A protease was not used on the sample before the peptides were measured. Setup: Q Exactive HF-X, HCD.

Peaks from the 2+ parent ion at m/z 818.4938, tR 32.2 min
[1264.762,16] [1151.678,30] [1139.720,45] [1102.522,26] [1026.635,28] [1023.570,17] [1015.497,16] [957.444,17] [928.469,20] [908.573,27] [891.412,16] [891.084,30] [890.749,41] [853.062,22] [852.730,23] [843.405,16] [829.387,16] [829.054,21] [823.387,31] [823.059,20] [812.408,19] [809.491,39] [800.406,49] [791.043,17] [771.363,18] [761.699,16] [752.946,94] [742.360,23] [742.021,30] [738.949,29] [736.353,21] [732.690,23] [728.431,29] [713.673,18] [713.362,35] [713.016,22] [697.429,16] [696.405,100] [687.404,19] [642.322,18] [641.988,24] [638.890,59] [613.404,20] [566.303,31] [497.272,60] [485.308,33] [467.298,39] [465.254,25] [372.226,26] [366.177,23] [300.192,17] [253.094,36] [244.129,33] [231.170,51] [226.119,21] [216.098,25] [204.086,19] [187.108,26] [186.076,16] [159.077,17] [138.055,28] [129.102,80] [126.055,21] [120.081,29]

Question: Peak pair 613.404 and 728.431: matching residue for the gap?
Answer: The gap amounts to 115.027; the matching residue is aspartate (D) at residue mass 115.027.

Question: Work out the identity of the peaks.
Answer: 497.272 is y(4), 1151.678 is y(10), 1264.762 is y(11), 244.129 is b(2), 372.226 is b(3), 485.308 is b(4), 613.404 is b(5), 728.431 is b(6), 1026.635 is b(9), 1139.720 is b(10), 638.890 is b(11)^2+, 696.405 is b(12)^2+, 752.946 is b(13)^2+, 226.119 is b(2)-18, 467.298 is b(4)-18, 687.404 is b(12)-18^2+, 809.491 is parent-18^2+, 366.177 is int(IHD)

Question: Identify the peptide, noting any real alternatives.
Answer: KDKIKDKGIIHDLL
Match probability: 99%
Close rivals: none

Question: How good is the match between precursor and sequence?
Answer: The theoretical m/z is 818.4932, which gives an error of +0.7 ppm.

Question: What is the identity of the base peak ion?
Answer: The ion at m/z 696.405 is b(12)^2+, corresponding to the first 12 residues (KDKIKDKGIIHD), charge 2+.

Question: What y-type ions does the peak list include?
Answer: y4, y10 and y11.